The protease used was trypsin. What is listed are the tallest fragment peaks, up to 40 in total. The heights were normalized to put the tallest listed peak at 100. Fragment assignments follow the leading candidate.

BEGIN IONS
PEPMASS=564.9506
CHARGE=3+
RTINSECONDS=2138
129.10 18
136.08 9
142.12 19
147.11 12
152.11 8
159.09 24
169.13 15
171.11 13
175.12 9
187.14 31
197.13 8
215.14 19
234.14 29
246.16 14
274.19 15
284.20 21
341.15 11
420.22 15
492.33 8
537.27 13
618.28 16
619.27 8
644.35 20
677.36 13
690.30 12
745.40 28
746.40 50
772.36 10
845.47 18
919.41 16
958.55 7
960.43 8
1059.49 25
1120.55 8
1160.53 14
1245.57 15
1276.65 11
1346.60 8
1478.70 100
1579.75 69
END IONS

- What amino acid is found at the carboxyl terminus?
  Lysine (K).

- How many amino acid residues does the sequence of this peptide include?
  A total of 15 residues.

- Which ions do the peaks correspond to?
  y1-18 129.10, y1 147.11, imm W 159.09, a2 187.14, b2-18 197.13, b2 215.14, y2 234.14, y3 420.22, y6 677.36, y10 1120.55, b11 1160.53, y11 1276.65, y13 1478.70, y14 1579.75

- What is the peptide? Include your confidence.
  LTSDRPSQMGSLWSK 99%

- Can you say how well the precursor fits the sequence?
  -0.1 ppm, based on a calculated m/z of 564.9506.

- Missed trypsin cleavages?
  Missed sites: 0.